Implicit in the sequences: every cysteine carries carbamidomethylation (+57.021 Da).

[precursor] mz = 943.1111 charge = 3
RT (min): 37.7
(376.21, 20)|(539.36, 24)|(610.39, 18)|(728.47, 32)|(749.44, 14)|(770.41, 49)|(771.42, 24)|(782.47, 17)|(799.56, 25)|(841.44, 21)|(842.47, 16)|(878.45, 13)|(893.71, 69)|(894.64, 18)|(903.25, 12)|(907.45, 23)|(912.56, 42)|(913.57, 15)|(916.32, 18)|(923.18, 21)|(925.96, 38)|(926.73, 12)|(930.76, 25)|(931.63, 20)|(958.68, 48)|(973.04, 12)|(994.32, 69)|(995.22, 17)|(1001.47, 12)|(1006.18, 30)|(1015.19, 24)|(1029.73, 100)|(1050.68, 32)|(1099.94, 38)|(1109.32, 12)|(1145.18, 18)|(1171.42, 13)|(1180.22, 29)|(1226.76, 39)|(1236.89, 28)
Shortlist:
* NGAIICVAPTEEIAEEFAAACAYSNR - 90%
PTMs: only the fixed ones | Molecular formula: C120H187N33O42S2 | Theoretical neutral mass: 2826.2953 Da | Intensity explained: 72% | Cleavages seen: 13 of 25 | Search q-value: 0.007 | Residues the ladder does not order: N1-I4, P9-T10, E11-F17, S24-R26
Peak identities:
* 376.21 = y3
* 539.36 = y4
* 610.39 = y5
* 728.47 = b7
* 770.41 = y6
* 771.42 = y6 13C
* 782.47 = b8-17
* 799.56 = b8
* 841.44 = y7
* 878.45 = b9-18
* 912.56 = y8
* 913.57 = y8 13C
* 916.32 = y16^2
* 923.18 = b17^2
* 958.68 = b18^2
* 994.32 = b19^2
* 1006.18 = y18-18^2
* 1015.19 = y18^2
* 1029.73 = b20^2
* 1050.68 = y19^2
* 1099.94 = y20^2
* 1145.18 = b22^2
* 1180.22 = y21^2
* 1226.76 = b23^2
* 1236.89 = y22^2

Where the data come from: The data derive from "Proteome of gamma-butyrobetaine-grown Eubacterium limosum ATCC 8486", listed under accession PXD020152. Biological source: Eubacterium limosum. Recorded for this sample: strain: ATCC 8486; genome: CP019962.1; material: cells; treatment: gamma-butyrobetaine as growth substrate; dose: 50 mM; medium: defined anaerobic low salt medium. The proteins had been digested by trypsin. Data acquired on Orbitrap Fusion. Expect fragment mass errors of up to 0.5 m/z.